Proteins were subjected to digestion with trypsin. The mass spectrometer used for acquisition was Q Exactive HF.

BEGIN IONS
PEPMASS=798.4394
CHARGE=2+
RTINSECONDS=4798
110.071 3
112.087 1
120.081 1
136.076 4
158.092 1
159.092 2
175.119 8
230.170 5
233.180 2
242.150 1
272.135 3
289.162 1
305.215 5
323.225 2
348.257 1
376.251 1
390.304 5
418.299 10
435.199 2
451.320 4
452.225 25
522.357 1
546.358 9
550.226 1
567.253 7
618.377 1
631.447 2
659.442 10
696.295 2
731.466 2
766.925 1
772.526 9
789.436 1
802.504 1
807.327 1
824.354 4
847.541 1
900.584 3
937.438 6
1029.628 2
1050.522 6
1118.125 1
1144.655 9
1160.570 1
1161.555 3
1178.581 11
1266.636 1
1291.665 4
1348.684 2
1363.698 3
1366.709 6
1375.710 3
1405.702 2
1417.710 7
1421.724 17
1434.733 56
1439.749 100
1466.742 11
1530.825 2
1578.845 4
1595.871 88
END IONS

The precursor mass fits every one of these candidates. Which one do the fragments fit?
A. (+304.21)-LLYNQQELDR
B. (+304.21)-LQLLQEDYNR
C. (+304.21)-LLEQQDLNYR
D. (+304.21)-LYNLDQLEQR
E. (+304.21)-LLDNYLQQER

B: (+304.21)-LQLLQEDYNR.

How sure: almost certain, 99%
Fragment ions: 1595.871 is parent, 452.225 is y3, 1178.581 is y9, 418.299 is b1, 659.442 is b3, 546.358 is b2, 772.526 is b4, 1144.655 is b7, 175.119 is y1, 567.253 is y4, 937.438 is y7, 1050.522 is y8, 390.304 is a1, 305.215 is whole tag, 824.354 is y6, 136.076 is imm(Y), 900.584 is b5, 1161.555 is y9-NH3, 272.135 is y2-NH3, 696.295 is y5, 1029.628 is b6, 435.199 is y3-NH3, 631.447 is a3, 158.092 is y1-NH3, 550.226 is y4-NH3, 1160.570 is y9-H2O, 112.087 is imm(R-NH3), 289.162 is y2, 807.327 is y6-NH3, 789.436 is parent-H2O++